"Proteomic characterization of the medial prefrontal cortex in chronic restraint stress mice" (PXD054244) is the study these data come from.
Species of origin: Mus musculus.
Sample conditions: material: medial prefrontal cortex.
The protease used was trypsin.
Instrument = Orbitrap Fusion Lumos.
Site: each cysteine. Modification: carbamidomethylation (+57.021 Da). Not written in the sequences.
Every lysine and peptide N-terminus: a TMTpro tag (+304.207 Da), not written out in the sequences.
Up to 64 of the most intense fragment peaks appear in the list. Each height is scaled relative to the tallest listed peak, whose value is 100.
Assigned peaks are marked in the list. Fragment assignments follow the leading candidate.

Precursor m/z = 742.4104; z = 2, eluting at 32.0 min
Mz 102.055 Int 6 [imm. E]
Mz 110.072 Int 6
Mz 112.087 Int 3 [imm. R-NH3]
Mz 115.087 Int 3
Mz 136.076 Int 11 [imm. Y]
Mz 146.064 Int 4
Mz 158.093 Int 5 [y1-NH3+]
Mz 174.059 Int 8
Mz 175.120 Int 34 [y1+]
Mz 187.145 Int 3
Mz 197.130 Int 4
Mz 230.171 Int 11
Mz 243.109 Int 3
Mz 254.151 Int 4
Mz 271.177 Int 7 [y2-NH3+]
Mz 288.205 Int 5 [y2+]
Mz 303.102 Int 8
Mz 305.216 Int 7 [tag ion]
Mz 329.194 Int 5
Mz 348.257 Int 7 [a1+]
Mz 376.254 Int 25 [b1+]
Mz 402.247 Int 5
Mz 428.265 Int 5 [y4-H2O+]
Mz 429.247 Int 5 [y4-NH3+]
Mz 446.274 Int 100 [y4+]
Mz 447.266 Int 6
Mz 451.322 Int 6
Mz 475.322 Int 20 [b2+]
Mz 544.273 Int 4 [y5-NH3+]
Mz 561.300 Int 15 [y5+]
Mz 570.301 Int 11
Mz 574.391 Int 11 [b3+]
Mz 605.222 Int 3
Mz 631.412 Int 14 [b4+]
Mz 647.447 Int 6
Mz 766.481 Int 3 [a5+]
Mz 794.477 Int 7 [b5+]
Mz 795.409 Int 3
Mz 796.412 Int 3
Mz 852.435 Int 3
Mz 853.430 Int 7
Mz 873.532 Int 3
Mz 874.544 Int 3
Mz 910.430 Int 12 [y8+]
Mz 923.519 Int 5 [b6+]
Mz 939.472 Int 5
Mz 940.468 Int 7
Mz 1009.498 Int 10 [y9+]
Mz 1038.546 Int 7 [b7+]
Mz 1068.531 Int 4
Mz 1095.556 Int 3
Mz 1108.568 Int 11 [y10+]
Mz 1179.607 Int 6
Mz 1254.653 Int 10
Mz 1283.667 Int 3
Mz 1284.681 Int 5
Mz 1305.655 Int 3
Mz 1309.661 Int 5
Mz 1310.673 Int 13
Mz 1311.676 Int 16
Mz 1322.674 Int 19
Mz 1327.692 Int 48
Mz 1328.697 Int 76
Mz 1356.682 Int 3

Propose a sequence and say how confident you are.
AVVGYEDGTIR (prob. 0.99)

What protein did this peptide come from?
Angio-associated migratory cell protein (Aamp, J3QN89), residues 232 to 242.

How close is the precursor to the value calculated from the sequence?
The error is +4.0 ppm, given a calculated m/z of 742.4074.

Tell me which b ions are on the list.
b1, b2, b3, b4, b5, b6 and b7.